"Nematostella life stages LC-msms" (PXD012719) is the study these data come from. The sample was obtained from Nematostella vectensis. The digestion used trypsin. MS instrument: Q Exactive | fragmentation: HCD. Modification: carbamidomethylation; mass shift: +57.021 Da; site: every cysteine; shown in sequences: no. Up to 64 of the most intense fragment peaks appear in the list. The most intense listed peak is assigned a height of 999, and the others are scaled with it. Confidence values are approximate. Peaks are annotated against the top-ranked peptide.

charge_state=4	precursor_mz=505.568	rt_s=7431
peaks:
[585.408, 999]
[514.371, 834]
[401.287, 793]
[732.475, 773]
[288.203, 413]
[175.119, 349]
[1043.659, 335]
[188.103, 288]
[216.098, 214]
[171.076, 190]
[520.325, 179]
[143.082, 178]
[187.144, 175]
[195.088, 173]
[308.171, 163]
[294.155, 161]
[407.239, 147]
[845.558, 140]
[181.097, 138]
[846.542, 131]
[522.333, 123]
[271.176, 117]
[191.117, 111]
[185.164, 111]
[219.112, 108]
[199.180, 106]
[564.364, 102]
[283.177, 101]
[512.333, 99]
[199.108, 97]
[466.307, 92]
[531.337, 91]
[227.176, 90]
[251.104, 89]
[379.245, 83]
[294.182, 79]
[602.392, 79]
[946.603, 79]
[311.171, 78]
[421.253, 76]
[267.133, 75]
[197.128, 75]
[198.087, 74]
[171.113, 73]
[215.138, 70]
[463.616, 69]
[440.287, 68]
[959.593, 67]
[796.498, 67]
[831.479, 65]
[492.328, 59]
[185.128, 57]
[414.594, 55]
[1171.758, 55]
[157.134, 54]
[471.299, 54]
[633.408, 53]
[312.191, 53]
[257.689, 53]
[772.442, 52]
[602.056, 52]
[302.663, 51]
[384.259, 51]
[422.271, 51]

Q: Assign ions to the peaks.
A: [(175.119, "y1 +R"), (288.203, "y2 +L"), (401.287, "y3 +L"), (514.371, "y4 +L"), (257.689, "y4^2"), (585.408, "y5 +A"), (732.475, "y6 +F"), (845.558, "y7 +I"), (946.603, "y8 +T"), (1043.659, "y9 +P"), (522.333, "y9^2"), (1171.758, "y10 +K"), (512.333, "y13^3 +HIL"), (796.498, "y14^2 +G"), (531.337, "y14^3"), (564.364, "y15^3 +V"), (602.056, "y16^3 +I"), (216.098, "b2 +NT"), (271.176, "y2-17"), (384.259, "y3-17"), (198.087, "b2-18"), (311.171, "b3-18"), (302.663, "b6-18^2"), (831.479, "b8-17"), (188.103, "a2"), (157.134, "internal-AL-28"), (171.113, "internal-PT-28"), (181.097, "internal-PT-18"), (185.128, "internal-AL"), (187.144, "internal-TI-28"), (191.117, "internal-FA-28"), (195.088, "internal-GH"), (197.128, "internal-TI-18"), (199.108, "internal-PT"), (199.180, "internal-IL-28"), (215.138, "internal-TI"), (219.112, "internal-FA"), (227.176, "internal-IL"), (294.155, "internal-VGH"), (294.182, "internal-PTI-18"), (308.171, "internal-GHI"), (312.191, "internal-PTI"), (407.239, "internal-IVGH"), (421.253, "internal-GHIL"), (440.287, "internal-LKPT"), (492.328, "internal-HILK"), (602.392, "y16^3+i")]

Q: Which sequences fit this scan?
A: NTIVGHILKPTIFALLLR
Match probability: 0.99

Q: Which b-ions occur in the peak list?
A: b2.